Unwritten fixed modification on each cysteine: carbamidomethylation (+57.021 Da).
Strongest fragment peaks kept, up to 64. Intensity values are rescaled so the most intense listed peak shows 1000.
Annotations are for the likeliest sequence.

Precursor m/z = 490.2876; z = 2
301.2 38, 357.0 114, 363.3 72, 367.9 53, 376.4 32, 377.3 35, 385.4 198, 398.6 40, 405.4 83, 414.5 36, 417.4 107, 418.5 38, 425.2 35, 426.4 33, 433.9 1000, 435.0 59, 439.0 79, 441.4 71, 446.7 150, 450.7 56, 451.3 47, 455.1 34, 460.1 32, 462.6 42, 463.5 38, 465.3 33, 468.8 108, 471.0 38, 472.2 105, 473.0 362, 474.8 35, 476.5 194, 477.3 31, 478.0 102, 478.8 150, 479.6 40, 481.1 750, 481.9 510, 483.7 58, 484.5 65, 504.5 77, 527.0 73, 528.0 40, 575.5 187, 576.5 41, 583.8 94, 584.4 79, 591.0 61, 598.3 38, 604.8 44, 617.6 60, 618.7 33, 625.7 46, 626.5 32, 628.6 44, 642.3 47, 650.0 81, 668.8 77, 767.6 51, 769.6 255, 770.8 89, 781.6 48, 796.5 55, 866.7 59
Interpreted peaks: [(363.3, "y3"), (476.5, "y4"), (575.5, "y5"), (357.0, "y6²⁺"), (769.6, "y7"), (385.4, "y7²⁺"), (866.7, "y8"), (433.9, "y8²⁺"), (405.4, "b4"), (504.5, "b5"), (617.6, "b6"), (481.1, "precursor-H2O²⁺"), (477.3, "y4+i"), (576.5, "y5+i"), (770.8, "y7+i")]
First choice: LPGHVLSTR
Match confidence: secure, 99%
Molecular formula: C43H74N14O12
Mass error: -0.4 ppm
Backbone bonds with an ion: 6 of 8
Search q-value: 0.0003
Source protein: Chalcone isomerase domain-containing protein (SELMODRAFT_428339, D8T2I6)
Organism: Selaginella moellendorffii
Observed mass: 978.561 Da
Order taken from the database: S7-R9

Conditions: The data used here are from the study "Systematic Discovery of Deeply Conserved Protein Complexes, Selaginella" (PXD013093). The sample under study is from Selaginella moellendorffii. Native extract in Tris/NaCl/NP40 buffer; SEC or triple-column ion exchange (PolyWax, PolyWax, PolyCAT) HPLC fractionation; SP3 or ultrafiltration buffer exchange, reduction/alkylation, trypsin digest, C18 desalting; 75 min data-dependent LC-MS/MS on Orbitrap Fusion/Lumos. Recorded for this sample: run type: fraction series; material: green tissue; extract: native protein extract, size exclusion chromatography; fraction: SEC fraction 30. Protein cleavage by trypsin. For these measurements the instrument was Orbitrap Fusion Lumos. MS2 resolution: low (0.5 m/z tolerance).